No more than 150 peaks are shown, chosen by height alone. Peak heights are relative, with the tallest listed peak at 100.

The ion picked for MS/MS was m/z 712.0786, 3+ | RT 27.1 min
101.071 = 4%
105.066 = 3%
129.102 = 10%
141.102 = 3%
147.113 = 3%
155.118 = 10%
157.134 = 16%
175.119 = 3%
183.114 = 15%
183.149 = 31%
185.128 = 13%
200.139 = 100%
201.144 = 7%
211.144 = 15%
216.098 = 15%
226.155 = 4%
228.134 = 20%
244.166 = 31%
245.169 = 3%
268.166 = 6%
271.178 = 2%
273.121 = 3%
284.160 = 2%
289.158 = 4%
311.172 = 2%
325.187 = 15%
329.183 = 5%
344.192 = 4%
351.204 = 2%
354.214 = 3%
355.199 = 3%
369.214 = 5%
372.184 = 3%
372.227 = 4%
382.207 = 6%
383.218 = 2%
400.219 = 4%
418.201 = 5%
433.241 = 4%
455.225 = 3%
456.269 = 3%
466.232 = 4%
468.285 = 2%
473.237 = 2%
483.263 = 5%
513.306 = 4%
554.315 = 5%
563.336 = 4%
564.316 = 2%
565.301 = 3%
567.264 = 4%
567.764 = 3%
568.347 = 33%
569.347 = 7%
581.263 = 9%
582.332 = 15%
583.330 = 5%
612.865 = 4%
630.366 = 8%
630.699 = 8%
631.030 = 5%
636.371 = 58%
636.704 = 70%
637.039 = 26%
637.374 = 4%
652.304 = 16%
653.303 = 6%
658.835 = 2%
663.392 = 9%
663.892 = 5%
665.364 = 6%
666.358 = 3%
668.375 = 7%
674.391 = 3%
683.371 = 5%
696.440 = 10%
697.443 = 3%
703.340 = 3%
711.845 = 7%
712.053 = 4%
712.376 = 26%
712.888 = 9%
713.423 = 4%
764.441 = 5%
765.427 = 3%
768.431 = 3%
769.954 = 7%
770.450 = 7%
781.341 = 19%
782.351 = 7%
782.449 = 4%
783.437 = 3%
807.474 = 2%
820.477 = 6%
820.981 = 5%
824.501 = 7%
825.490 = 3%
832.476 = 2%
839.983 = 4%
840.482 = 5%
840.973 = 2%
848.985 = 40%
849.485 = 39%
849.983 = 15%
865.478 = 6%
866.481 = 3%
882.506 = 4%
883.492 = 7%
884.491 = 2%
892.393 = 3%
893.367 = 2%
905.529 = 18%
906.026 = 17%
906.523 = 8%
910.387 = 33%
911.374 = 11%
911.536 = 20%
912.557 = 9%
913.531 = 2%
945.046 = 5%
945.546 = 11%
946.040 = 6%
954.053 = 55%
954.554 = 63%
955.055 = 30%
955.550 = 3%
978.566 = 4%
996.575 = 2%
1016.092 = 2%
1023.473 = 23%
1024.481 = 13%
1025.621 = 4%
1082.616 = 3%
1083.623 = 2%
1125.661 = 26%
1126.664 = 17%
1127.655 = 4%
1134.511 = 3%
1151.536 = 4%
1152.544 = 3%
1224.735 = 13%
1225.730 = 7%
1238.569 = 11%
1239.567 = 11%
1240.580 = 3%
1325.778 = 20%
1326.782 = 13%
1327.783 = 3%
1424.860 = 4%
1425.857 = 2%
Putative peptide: NLPLGTNVTVTISQKPVQPK (firm)
Mods: none
Calculated mass: 2133.2158 Da
Explained intensity: 66%
Backbone bonds with an ion: 17 of 19
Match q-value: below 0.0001
Species: Akkermansia muciniphila
Neutral mass: 2133.214 Da
Stretches of unproven order: N1-L2, T11-I12
Marked peaks:
  101.071 imm(Q)
  129.102 y1-H2O
  147.113 y1
  183.149 internal LP-CO
  200.139 a2
  201.144 a2 M+1
  211.144 internal LP
  216.098 internal TN
  226.155 y2-H2O
  228.134 b2
  244.166 y2
  245.169 y2 M+1
  268.166 internal PLG
  273.121 internal GTN
  311.172 internal ISQ-H2O
  325.187 b3
  329.183 internal ISQ
  344.192 internal SQK
  354.214 y3-H2O
  355.199 y3-NH3
  369.214 internal PLGT
  372.227 y3
  456.269 y8²⁺
  563.336 y10²⁺
  568.347 y5
  569.347 y5 M+1
  612.865 y11²⁺
  636.371 y18³⁺
  636.704 y18³⁺ M+1
  637.039 y18³⁺ M+2
  637.374 y18³⁺ M+3
  663.392 y12²⁺
  663.892 y12²⁺ M+1
  696.440 y6
  697.443 y6 M+1
  769.954 y14²⁺
  770.450 y14²⁺ M+1
  807.474 y7-NH3
  820.477 y15²⁺
  820.981 y15²⁺ M+1
  824.501 y7
  832.476 b16²⁺
  839.983 y16-H2O²⁺
  840.482 y16-NH3²⁺
  848.985 y16²⁺
  849.485 y16²⁺ M+1
  849.983 y16²⁺ M+2
  905.529 y17²⁺
  906.026 y17²⁺ M+1
  906.523 y17²⁺ M+2
  911.536 y8
  945.046 y18-H2O²⁺
  945.546 y18-NH3²⁺
  946.040 y18-NH3²⁺ M+1
  954.053 y18²⁺
  954.554 y18²⁺ M+1
  955.055 y18²⁺ M+2
  955.550 y18²⁺ M+3
  1125.661 y10
  1126.664 y10 M+1
  1224.735 y11
  1225.730 y11 M+1
  1325.778 y12
  1326.782 y12 M+1
  1327.783 y12 M+2
  1424.860 y13
  1425.857 y13 M+1
Apparently also in the isolation window: ALSQLEEAYENR [z=2] - y1 175.119, b2 185.128, b4 400.219, b5 513.306, y5 652.304, y7 910.387, y8 1023.473, y9 1151.536, y10 1238.569

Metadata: The sample material stems from Akkermansia muciniphila ATCC BAA-835. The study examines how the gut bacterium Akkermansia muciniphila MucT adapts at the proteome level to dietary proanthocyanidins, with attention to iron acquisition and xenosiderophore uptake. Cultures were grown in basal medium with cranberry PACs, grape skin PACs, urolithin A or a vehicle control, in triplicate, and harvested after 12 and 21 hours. Cell pellets lysed by sonication in Tris buffer, proteins reduced, alkylated and trypsin digested; peptides analysed by nanoLC-MS/MS on an nLC1000 with an Orbitrap Exploris 480. Experimental condition: strain: MucT (ATCC BAA-835); material: cells; medium: basal medium; treatment: vehicle control; time: 12 h. Cleaved with trypsin. Fragment spectra were generated by HCD and measured on Orbitrap Exploris 480.